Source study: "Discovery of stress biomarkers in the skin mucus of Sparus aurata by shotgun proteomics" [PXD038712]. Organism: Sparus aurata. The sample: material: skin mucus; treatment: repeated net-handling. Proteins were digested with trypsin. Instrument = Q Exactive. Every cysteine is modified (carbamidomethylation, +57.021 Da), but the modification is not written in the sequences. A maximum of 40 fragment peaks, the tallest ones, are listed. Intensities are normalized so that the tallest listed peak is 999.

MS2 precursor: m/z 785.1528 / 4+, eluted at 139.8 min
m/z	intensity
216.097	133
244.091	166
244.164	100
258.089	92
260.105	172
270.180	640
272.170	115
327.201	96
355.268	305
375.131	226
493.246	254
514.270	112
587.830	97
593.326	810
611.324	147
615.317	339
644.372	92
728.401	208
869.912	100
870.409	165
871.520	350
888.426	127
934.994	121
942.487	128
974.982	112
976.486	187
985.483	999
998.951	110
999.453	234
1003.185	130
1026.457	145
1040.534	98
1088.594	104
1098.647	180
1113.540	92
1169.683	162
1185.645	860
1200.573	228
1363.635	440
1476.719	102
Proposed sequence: MGADLGGTEILKPLQHIYSQPCITNQPR
Assignment confidence: almost certain, 99%
Modifications: only the fixed ones; Chemical formula: C136H221N39O42S2; Error: +0.7 ppm; Intensity explained: 47%
Assigned peaks:
- 272.170: y2
- 514.270: y4
- 615.317: y5
- 728.401: y6
- 888.426: y7
- 985.483: y8
- 493.246: y8²⁺
- 1113.540: y9
- 1200.573: y10
- 1363.635: y11
- 1476.719: y12
- 976.486: y16²⁺
- 1040.534: y17²⁺
- 260.105: b3
- 375.131: b4
- 216.097: int. SQ
- 244.091: int. GAD
- 258.089: int. PC
- 355.268: int. ILK